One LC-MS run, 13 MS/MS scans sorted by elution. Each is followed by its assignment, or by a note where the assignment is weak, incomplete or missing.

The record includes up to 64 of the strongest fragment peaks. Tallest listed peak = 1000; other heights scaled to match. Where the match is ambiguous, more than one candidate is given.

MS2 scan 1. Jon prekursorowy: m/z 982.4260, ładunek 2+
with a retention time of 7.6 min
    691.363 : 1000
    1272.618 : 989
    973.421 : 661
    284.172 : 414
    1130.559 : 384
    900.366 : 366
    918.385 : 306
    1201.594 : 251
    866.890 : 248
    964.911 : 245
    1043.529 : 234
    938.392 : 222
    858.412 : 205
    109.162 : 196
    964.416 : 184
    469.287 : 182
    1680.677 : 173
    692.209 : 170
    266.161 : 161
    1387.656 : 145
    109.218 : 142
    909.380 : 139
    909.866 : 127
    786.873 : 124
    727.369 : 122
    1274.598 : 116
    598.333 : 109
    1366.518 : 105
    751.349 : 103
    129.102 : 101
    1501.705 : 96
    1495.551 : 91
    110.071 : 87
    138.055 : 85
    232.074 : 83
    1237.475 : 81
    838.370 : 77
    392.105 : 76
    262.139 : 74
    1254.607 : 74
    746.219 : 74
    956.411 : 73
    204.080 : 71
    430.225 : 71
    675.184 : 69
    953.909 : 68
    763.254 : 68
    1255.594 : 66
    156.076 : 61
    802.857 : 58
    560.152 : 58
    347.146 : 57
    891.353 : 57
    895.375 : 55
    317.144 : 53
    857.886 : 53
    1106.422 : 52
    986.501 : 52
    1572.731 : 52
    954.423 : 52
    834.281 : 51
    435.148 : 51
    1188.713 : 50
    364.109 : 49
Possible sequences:
  GC[Propionamide]GCANDAASGKMEEGKHK	0.75
Observed mass: 1962.837 Da
Peak identities: 110.071 immonium H; 129.102 y1-H2O; 204.080 a2; 232.074 b2; 266.161 y2-H2O; 284.172 y2; 364.109 a4; 392.105 b4; 469.287 y4; 560.152 b6-NH3; 598.333 y5; 675.184 b7-NH3; 692.209 b7; 727.369 y6; 746.219 b8-NH3; 751.349 y14(2+); 763.254 b8; 786.873 y15(2+); 834.281 b9; 838.370 y16(2+); 857.886 y17-H2O(2+); 858.412 y7; 866.890 y17(2+); 900.366 b18-H2O(2+); 909.380 b18(2+); 953.909 y18(2+); 973.421 prec-H2O(2+); 986.501 y8; 1043.529 y9; 1106.422 b12; 1130.559 y10; 1201.594 y11; 1237.475 b13; 1254.607 y12-H2O; 1255.594 y12-NH3; 1272.618 y12; 1366.518 b14; 1387.656 y13; 1495.551 b15; 1501.705 y14; 1572.731 y15; 1680.677 b17

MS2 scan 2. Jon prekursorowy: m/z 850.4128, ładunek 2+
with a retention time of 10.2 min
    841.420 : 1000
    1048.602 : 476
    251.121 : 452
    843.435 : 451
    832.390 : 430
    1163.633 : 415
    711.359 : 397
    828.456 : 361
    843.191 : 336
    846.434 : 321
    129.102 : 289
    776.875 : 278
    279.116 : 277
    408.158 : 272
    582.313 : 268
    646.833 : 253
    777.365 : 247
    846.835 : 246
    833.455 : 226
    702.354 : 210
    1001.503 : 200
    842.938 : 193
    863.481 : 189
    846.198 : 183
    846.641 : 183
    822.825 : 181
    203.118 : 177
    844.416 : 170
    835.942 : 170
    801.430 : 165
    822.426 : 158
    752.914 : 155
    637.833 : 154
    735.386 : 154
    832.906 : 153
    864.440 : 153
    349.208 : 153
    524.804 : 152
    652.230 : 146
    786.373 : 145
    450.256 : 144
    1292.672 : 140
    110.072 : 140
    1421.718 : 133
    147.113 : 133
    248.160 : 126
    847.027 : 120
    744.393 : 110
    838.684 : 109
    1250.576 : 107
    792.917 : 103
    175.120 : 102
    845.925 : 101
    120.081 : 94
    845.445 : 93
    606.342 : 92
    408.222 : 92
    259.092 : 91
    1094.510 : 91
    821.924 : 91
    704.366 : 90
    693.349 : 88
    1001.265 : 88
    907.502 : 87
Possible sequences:
  FMEEN[Deamidated]GKKEGVTTTK	0.99
Backbone bonds with an ion: 12 of 14
Observed mass: 1698.811 Da
Peak identities: 120.081 immonium F; 129.102 y1-H2O; 147.113 y1; 248.160 y2; 251.121 a2; 259.092 internal-EE; 279.116 b2; 349.208 y3; 408.158 b3; 450.256 y4; 524.804 y10(2+); 582.313 y11(2+); 606.342 y6; 637.833 y12-H2O(2+); 646.833 y12(2+); 652.230 b5; 702.354 y13-H2O(2+); 711.359 y13(2+); 735.386 y7; 776.875 y14(2+); 777.365 b14(2+); 841.420 prec-H2O(2+); 863.481 y8; 1048.602 y10; 1163.633 y11; 1250.576 b11; 1292.672 y12; 1421.718 y13

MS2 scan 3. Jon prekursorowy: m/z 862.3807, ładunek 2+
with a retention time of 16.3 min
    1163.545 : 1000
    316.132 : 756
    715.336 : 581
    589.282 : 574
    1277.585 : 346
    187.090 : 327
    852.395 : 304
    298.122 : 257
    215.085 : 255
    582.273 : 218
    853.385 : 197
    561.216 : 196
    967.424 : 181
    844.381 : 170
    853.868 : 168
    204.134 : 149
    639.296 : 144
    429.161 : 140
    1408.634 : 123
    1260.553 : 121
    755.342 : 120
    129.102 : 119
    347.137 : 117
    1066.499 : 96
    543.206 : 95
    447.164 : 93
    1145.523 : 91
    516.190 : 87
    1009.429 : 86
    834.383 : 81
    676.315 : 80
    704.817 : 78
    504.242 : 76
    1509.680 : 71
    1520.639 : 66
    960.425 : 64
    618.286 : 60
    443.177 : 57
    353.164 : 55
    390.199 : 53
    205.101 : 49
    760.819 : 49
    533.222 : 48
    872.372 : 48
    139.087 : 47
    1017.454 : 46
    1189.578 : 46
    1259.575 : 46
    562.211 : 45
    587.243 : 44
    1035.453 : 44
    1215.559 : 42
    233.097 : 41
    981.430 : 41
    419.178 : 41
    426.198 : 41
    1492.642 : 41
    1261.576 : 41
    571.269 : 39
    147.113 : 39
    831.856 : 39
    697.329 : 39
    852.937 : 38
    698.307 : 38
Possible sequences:
  [Delta:H(2)C(2)]-GMTMNPVDHPNGGGEGK	0.85
Backbone bonds with an ion: 13 of 16
Observed mass: 1722.747 Da
Peak identities: 129.102 y1-H2O; 147.113 y1; 187.090 a2; 204.134 y2; 205.101 internal-MT-CO; 215.085 b2; 233.097 internal-MT; 298.122 b3-H2O; 316.132 b3; 347.137 internal-TMN; 390.199 y4; 426.198 internal-NPVD; 429.161 b4-H2O; 504.242 y6; 533.222 a5; 543.206 b5-H2O; 561.216 b5; 582.273 y12(2+); 618.286 y7; 639.296 y13(2+); 697.329 y8-H2O; 698.307 y8-NH3; 704.817 y14(2+); 715.336 y8; 755.342 y15(2+); 760.819 b15(2+); 834.383 y9-H2O; 852.395 y9; 853.385 prec-H2O(2+); 853.868 prec-NH3(2+); 872.372 b8; 967.424 y10; 981.430 a9; 1009.429 b9; 1066.499 y11; 1145.523 y12-H2O; 1163.545 y12; 1259.575 y13-H2O; 1260.553 y13-NH3; 1277.585 y13; 1408.634 y14; 1492.642 y15-NH3; 1509.680 y15; 1520.639 b15

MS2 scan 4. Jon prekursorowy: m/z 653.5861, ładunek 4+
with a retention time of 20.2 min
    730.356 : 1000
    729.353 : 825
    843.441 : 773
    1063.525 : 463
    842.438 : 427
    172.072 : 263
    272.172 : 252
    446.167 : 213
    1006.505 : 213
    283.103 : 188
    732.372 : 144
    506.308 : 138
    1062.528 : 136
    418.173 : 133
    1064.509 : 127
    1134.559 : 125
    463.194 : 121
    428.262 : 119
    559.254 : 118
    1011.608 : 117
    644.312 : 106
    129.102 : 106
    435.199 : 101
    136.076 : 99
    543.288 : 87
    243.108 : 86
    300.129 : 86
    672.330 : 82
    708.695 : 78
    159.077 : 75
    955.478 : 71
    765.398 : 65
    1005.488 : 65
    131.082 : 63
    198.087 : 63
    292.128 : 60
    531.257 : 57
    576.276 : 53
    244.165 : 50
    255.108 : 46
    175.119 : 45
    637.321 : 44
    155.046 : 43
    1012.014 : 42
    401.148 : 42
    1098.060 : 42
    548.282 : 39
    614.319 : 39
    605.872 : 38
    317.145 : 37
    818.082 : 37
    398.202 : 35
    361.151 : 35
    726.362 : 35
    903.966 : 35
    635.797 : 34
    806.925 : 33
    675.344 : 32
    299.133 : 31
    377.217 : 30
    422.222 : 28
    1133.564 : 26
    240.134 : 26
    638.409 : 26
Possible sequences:
  ASGTVATICGHDGDDAKPYLVKHVR at M+1	0.99
Backbone bonds with an ion: 12 of 24
Observed mass: 2610.315 Da (M+1 peak)
Peak identities: 131.082 a2; 136.076 immonium Y; 159.077 b2; 175.119 y1; 198.087 b3-H2O; 299.133 b4-H2O; 317.145 b4; 398.202 b5-H2O; 506.308 y8(2+); 605.872 y10(2+); 637.321 y17(3+); 638.409 y5; 708.695 y19(3+); 732.372 y20(3+); 765.398 y21(3+); 806.925 y14(2+); 818.082 y23(3+); 903.966 y16(2+); 955.478 y17(2+); 1011.608 y8; 1012.014 y18(2+); 1062.528 y19(2+); 1098.060 y20(2+)

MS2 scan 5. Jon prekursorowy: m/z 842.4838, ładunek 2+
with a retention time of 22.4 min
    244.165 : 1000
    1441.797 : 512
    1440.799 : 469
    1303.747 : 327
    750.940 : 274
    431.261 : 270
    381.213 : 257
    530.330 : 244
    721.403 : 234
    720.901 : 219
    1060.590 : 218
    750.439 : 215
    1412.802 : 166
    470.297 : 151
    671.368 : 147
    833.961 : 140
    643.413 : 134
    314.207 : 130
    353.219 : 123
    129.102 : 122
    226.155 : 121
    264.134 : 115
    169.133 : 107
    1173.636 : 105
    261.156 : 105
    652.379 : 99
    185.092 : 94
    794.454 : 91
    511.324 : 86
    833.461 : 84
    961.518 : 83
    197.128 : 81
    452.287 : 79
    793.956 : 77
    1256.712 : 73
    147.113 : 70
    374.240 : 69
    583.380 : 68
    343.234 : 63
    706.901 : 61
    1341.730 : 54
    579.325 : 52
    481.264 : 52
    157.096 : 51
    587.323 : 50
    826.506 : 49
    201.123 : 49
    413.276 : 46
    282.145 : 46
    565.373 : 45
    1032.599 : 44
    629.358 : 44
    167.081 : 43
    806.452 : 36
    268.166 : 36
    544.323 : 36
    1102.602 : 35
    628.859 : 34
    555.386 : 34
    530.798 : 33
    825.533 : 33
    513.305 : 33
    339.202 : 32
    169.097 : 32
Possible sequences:
  PSPVPATRPAQAPAVPK	0.99
Backbone bonds with an ion: 10 of 16
Observed mass: 1682.953 Da
Termini: one end was not made by the enzyme
Peak identities: 129.102 y1-H2O; 147.113 y1; 157.096 a2; 167.081 b2-H2O; 169.097 internal-PA; 169.133 internal-PV-CO; 185.092 b2; 197.128 internal-PV; 226.155 y2-H2O; 244.165 y2; 264.134 b3-H2O; 268.166 internal-VPA; 282.145 b3; 339.202 internal-APAV; 343.234 y3; 353.219 a4; 381.213 b4; 511.324 y5; 587.323 b12(2+); 652.379 y13(2+); 671.368 b14(2+); 720.901 b15(2+); 721.403 b15(2+)+i; 750.439 y15(2+); 750.940 y15(2+)+i; 793.956 y16(2+); 794.454 y16(2+)+i; 806.452 b8; 833.961 prec-NH3(2+); 1102.602 b11; 1173.636 b12; 1303.747 y13; 1341.730 b14; 1412.802 a15; 1440.799 b15; 1441.797 b15+i

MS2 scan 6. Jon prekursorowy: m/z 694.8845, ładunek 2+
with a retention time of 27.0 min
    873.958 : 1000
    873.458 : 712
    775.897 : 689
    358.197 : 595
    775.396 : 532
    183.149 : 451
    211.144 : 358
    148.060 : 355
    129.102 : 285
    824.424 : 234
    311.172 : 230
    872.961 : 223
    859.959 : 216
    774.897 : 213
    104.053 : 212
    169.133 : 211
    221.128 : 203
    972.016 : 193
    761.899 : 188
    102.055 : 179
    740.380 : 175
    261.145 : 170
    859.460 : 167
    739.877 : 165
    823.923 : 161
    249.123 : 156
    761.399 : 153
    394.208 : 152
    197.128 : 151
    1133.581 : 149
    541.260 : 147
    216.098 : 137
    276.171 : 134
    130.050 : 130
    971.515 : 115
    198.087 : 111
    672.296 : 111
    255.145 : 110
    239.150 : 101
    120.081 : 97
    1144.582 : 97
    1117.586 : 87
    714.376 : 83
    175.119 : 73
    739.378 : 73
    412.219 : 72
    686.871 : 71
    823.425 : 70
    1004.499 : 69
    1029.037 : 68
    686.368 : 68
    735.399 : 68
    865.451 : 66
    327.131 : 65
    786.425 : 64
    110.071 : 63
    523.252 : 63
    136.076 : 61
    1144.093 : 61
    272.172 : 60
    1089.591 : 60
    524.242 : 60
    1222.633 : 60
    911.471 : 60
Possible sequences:
  VRFAENMVGLPR	0.70
Observed mass: 1387.754 Da
Peak identities: 102.055 immonium E; 104.053 immonium M; 120.081 immonium F; 175.119 y1; 239.150 b2-NH3; 255.145 y2-NH3; 272.172 y2; 686.368 prec-NH3(2+); 686.871 prec-NH3(2+)+i; 786.425 y7; 1004.499 b9; 1089.591 a10; 1117.586 b10; 1133.581 y10

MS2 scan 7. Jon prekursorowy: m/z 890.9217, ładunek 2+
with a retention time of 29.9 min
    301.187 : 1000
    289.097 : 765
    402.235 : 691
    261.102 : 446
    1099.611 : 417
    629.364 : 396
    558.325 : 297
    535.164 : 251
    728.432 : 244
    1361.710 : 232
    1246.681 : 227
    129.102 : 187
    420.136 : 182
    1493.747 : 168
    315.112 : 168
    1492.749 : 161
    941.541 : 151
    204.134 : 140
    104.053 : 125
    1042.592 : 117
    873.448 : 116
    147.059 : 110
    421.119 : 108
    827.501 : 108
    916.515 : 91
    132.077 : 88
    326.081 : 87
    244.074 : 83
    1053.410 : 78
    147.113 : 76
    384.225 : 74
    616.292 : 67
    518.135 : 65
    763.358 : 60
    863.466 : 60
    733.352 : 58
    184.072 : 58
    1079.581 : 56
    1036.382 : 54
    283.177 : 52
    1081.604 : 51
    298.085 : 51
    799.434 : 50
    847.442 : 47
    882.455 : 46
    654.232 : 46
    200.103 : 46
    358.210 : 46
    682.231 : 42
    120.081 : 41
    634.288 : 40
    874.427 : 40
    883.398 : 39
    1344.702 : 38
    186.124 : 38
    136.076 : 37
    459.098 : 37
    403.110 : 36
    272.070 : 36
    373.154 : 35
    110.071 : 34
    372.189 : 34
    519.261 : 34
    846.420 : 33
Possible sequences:
  NC[Propionamide]MDFGTNVVAGVTPGK	0.75
Observed mass: 1779.829 Da
Peak identities: 104.053 immonium M; 120.081 immonium F; 129.102 y1-H2O; 147.113 y1; 186.124 y2-H2O; 204.134 y2; 261.102 a2; 272.070 b2-NH3; 283.177 y3-H2O; 289.097 b2; 301.187 y3; 372.189 internal-GTNV; 384.225 y4-H2O; 402.235 y4; 403.110 b3-NH3; 420.136 b3; 421.119 internal-C[Propionamide]MD; 518.135 b4-NH3; 535.164 b4; 558.325 y6; 629.364 y7; 682.231 b5; 728.432 y8; 827.501 y9; 941.541 y10; 1036.382 b9-NH3; 1042.592 y11; 1053.410 b9; 1081.604 y12-H2O; 1099.611 y12; 1246.681 y13; 1361.710 y14; 1492.749 y15; 1493.747 y15+i

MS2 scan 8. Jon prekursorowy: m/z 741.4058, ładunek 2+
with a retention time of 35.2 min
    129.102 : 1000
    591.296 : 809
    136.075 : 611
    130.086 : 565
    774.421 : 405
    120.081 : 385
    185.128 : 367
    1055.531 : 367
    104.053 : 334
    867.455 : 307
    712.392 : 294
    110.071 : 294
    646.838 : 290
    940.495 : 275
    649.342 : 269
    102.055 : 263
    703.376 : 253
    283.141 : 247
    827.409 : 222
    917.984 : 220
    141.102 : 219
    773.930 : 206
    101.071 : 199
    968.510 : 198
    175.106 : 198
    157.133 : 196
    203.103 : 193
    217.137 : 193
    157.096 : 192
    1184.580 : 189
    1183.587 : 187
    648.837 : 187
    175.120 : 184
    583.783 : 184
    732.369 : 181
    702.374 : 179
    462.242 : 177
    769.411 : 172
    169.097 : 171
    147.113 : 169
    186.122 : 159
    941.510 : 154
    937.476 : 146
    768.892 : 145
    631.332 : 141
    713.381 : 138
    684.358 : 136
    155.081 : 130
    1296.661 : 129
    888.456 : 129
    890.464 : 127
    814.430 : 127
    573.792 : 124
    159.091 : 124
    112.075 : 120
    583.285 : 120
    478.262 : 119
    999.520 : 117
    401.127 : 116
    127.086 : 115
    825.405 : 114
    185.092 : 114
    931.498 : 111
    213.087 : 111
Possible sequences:
  IALQDLDHITWR at M+1	0.99
Backbone bonds with an ion: 9 of 11
Observed mass: 1480.797 Da (M+1 peak)
Peak identities: 101.071 immonium Q; 110.071 immonium H; 157.133 a2; 159.091 immonium W; 175.120 y1; 185.128 b2; 462.242 y3; 583.285 y9-H2O(2+); 583.783 y9-NH3(2+); 648.837 y10(2+); 649.342 y10(2+)+i; 684.358 y11(2+); 712.392 y5; 769.411 b7; 827.409 y6; 888.456 b8-H2O; 940.495 y7; 1055.531 y8; 1183.587 y9; 1296.661 y10

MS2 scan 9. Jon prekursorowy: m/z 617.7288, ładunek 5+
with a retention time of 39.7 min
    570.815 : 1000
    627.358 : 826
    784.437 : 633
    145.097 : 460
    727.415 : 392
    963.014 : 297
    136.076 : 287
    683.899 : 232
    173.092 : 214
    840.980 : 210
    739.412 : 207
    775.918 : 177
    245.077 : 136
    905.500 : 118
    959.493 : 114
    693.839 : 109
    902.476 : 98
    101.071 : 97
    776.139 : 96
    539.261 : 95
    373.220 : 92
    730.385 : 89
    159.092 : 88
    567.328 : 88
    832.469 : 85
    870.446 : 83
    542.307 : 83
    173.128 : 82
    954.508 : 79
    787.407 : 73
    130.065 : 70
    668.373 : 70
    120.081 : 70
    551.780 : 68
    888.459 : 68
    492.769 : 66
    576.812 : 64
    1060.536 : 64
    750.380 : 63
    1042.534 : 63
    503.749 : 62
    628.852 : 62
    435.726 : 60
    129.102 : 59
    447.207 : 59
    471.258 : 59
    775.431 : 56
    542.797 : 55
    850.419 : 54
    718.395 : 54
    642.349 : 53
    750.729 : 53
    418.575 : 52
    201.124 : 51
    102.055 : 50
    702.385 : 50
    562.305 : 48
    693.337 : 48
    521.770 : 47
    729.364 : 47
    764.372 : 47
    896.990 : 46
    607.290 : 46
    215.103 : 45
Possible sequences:
  TAPRIEAYGTVDELNSLIGVVRHSGVSSR at M+1	0.99
Backbone bonds with an ion: 17 of 28
Observed mass: 3083.608 Da (M+1 peak)
Peak identities: 102.055 immonium E; 136.076 immonium Y; 145.097 a2; 173.092 b2; 173.128 internal-TV-CO; 201.124 internal-TV; 215.103 internal-VD; 245.077 internal-DE; 418.575 y12(3+); 492.769 y9(2+); 521.770 b10-H2O(2+); 542.307 y10(2+); 562.305 y11-NH3(2+); 567.328 internal-PRIEA; 570.815 y11(2+); 627.358 y12(2+); 642.349 y18(3+); 668.373 b6; 683.899 y13(2+); 693.337 b13-H2O(2+); 693.839 b13-H2O(2+)+i; 727.415 y14(2+); 729.364 y7; 730.385 internal-PRIEAY; 739.412 b7; 775.431 y15-H2O(2+); 775.918 y15-NH3(2+); 784.437 y15(2+); 832.469 y16-NH3(2+); 840.980 y16(2+); 850.419 b16-H2O(2+); 896.990 y17-NH3(2+); 902.476 b8; 905.500 y17(2+); 954.508 y18-NH3(2+); 959.493 b9; 963.014 y18(2+); 1042.534 b10-H2O; 1060.536 b10

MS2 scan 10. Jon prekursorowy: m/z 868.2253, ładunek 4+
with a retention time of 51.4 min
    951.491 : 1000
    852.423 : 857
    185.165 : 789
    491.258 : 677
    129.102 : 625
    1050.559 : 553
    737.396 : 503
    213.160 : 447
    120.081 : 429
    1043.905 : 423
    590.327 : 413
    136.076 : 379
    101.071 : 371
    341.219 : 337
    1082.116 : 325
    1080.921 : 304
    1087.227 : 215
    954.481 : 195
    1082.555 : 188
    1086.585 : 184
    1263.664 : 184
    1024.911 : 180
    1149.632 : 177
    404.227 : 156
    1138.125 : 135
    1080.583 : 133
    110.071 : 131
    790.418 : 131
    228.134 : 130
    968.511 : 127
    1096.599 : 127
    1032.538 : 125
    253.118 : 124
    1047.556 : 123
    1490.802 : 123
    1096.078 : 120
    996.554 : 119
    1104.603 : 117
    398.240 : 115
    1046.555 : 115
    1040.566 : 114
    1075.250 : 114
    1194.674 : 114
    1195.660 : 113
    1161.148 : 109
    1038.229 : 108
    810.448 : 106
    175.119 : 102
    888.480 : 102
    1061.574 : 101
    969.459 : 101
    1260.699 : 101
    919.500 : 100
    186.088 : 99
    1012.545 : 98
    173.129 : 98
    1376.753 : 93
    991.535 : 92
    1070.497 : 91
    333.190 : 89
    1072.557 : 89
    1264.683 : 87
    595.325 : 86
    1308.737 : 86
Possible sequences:
  LVQGPC[Propionamide]DAVKLLGNGTLTKNLNVVVDFVSASAR	0.70
Observed mass: 3468.872 Da
Peak identities: 101.071 immonium Q; 120.081 immonium F; 175.119 y1; 185.165 a2; 186.088 internal-QG; 213.160 b2; 228.134 internal-VQ; 333.190 y3; 341.219 b3; 398.240 b4; 404.227 y4; 491.258 y5; 590.327 y6; 737.396 y7; 852.423 y8; 951.491 y9; 954.481 b9; 1032.538 y10-H2O; 1043.905 y30(3+); 1050.559 y10; 1082.555 b10; 1086.585 y31(3+); 1138.125 y22(2+); 1149.632 y11; 1161.148 b22(2+); 1194.674 y23(2+); 1195.660 b11; 1263.664 y12; 1308.737 b12; 1376.753 y13; 1490.802 y14

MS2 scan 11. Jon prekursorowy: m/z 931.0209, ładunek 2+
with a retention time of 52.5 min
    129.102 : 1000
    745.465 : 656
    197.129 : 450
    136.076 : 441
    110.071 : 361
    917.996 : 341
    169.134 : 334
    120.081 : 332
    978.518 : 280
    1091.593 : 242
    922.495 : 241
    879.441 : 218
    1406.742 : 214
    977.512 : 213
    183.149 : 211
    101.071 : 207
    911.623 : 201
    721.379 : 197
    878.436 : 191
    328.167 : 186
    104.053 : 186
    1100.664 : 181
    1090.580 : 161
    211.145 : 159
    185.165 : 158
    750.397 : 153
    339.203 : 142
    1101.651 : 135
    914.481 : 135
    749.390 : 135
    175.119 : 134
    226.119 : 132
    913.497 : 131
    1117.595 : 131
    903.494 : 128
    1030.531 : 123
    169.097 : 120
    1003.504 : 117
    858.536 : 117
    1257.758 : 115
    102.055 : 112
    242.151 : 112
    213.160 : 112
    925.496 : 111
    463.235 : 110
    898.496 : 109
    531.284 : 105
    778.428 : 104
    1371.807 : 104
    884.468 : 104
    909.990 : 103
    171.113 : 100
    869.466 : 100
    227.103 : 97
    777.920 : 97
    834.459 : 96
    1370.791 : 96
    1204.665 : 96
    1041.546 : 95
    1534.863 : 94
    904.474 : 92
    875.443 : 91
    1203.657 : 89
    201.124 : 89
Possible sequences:
  PVMYNGVEIIPLQFLK	0.70
Observed mass: 1860.027 Da
Peak identities: 101.071 immonium Q; 102.055 immonium E; 104.053 immonium M; 120.081 immonium F; 129.102 y1-H2O; 136.076 immonium Y; 169.134 a2; 197.129 b2; 328.167 b3; 339.203 internal-PLQ; 745.465 y6; 858.536 y7; 922.495 prec-NH3(2+); 1003.504 b9; 1100.664 y9; 1370.791 y12

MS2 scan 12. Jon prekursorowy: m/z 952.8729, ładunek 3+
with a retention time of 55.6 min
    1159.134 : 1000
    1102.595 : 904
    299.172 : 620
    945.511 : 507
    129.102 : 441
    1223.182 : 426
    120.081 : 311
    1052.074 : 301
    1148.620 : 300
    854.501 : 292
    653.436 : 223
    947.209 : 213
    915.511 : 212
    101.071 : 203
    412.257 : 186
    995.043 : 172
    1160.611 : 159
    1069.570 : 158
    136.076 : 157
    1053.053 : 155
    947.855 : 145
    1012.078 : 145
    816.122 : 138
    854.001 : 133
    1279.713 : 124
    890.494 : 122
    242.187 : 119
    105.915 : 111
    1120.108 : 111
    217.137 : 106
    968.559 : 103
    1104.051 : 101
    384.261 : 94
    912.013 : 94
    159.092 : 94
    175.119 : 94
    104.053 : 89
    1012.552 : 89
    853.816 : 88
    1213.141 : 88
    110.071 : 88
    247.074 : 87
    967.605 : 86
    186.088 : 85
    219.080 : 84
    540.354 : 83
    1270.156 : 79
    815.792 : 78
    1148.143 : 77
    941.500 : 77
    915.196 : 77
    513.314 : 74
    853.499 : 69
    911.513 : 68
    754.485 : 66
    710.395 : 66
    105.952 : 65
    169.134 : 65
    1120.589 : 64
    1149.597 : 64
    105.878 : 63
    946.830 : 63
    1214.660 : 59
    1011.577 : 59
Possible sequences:
  IGQLKLTNVPMLEVLRFIC[Propionamide]SNAGLR	0.30
Observed mass: 2855.597 Da
Peak identities: 101.071 immonium Q; 104.053 immonium M; 120.081 immonium F; 175.119 y1; 186.088 internal-GQ; 242.187 internal-LK; 299.172 b3; 384.261 a4; 412.257 b4; 540.354 b5; 653.436 b6; 710.395 y12(2+); 754.485 b7; 945.511 y16(2+); 947.209 prec-NH3(3+); 967.605 b9; 968.559 b17-NH3(2+); 995.043 y17(2+); 1052.074 y18(2+); 1102.595 y19(2+); 1159.134 y20(2+); 1214.660 y21-NH3(2+); 1223.182 y21(2+); 1279.713 y22(2+)

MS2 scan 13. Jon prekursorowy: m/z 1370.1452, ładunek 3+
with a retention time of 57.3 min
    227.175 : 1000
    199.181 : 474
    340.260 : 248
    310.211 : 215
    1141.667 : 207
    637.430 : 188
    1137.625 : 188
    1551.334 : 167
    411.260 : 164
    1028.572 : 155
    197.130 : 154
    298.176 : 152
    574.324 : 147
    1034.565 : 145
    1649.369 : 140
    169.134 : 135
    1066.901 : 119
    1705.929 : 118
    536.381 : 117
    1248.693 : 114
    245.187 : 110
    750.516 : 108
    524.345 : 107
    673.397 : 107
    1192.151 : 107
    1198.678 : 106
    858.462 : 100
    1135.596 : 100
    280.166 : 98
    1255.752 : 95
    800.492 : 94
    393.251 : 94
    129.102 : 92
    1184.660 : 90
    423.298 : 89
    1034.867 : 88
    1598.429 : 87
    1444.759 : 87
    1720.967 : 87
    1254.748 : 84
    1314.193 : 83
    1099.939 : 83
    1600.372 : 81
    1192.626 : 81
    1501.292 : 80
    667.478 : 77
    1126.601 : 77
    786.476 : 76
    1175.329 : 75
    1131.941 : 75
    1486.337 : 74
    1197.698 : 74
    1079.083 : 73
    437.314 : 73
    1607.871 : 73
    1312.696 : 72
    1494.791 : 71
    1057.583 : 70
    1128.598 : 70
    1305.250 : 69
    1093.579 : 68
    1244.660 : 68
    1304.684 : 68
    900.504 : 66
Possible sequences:
  LILPVTLYVNAGILPECKASNIAAEFKTLLENPVLLLL at M+2	0.55
  LILPVTLYVNAGILPECKASNIAAEFKTLLEN[Deamidated]PVLLLL at M+1	0.15
  LILPVTLYVNAGILPECKASN[Deamidated]IAAEFKTLLENPVLLLL at M+1	0.15
A deamidated peptide is hard to tell from a heavier isotope of the unmodified one.
Observed mass: 4107.414 Da (M+2 peak)
Peak identities (best match): 199.181 a2; 227.175 b2; 245.187 y2; 280.166 internal-PVT-H2O; 298.176 internal-PVT; 310.211 internal-LPV; 340.260 b3; 411.260 internal-LPVT; 423.298 internal-ILPV; 437.314 b4; 536.381 b5; 574.324 internal-PVTLY; 637.430 b6; 667.478 y6; 673.397 internal-PVTLYV; 750.516 b7; 1254.748 b12; 1255.752 b12+i

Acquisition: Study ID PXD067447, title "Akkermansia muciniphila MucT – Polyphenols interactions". The material is from Akkermansia muciniphila ATCC BAA-835. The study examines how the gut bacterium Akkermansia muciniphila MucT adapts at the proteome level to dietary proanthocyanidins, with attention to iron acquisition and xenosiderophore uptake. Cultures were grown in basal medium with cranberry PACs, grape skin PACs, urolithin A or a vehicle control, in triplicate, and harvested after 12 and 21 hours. Recorded for this sample: strain: MucT (ATCC BAA-835); material: cells; medium: basal medium; treatment: vehicle control; time: 21 h. Proteolysis: trypsin. Fragment spectra were generated by HCD and measured on Orbitrap Exploris 480.